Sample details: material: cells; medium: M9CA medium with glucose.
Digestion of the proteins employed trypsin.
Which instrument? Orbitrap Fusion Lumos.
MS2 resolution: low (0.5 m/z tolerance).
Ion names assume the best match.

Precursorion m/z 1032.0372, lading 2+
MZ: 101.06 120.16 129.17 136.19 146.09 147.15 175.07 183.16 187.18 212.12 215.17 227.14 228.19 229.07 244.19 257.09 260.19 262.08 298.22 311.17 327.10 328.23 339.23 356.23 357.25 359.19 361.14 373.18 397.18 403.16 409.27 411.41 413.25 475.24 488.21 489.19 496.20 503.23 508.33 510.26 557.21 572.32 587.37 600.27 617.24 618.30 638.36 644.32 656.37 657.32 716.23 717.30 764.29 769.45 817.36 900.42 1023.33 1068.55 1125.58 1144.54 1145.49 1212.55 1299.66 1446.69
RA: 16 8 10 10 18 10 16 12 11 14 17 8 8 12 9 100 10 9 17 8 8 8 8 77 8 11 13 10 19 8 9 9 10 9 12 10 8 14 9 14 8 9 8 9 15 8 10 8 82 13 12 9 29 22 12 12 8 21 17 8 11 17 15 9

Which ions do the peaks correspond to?
260.19 y2; 359.19 y3; 488.21 y4; 656.37 y6; 769.45 y7; 900.42 y8; 1068.55 y10; 1125.58 y11; 1212.55 y12; 1299.66 y13; 1446.69 y14; 257.09 b2; 356.23 b3; 503.23 b4; 617.24 b5; 764.29 b6; 638.36 y6-H2O; 339.23 b3-NH3; 600.27 b5-NH3; 1145.49 b11-H2O; 101.06 a1; 229.07 a2; 328.23 a3; 475.24 a4; 120.16 F immonium; 357.25 b3 iso1; 657.32 y6 iso1

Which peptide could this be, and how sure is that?
  [Carbamidomethyl]-AQVFNFSSGPAMLPAEVLK	90%

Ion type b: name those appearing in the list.
b2, b3, b4, b5 and b6.